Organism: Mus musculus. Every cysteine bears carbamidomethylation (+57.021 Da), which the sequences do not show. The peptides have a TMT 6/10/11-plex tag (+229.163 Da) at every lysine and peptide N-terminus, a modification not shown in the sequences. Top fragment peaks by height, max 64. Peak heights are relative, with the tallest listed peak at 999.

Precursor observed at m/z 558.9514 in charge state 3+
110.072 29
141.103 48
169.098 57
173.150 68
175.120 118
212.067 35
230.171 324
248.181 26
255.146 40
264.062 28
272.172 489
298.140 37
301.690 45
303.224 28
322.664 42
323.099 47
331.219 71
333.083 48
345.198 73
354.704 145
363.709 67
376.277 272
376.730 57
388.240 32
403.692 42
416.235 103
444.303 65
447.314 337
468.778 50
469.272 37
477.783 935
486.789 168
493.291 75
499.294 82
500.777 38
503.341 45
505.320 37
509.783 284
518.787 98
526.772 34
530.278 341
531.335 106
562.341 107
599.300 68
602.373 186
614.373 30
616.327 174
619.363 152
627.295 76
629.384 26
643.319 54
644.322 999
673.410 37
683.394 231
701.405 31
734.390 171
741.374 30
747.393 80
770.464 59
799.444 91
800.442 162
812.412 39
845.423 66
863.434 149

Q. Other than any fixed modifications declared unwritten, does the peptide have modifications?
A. Yes, the following: deamidation on N8.

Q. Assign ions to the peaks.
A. y1 +K (376.28), y2 +A (447.31), y3 +D (562.34), y4 +G (619.36), y5 +N(+0.98) (734.39), y6 +E (863.43), b1 +D (345.20), b2 +A (416.24), b3 +N (530.28), b4 +N (644.32), b5 +P (741.37), b6 +A (812.41), y6-H2O (845.42), b4-NH3 (627.30), a2 (388.24), a4 (616.33), internal-PAE (298.14), intact tag (230.17)

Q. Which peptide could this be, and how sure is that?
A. DANNPAEN(+0.98)GDAK
Estimated confidence: 0.99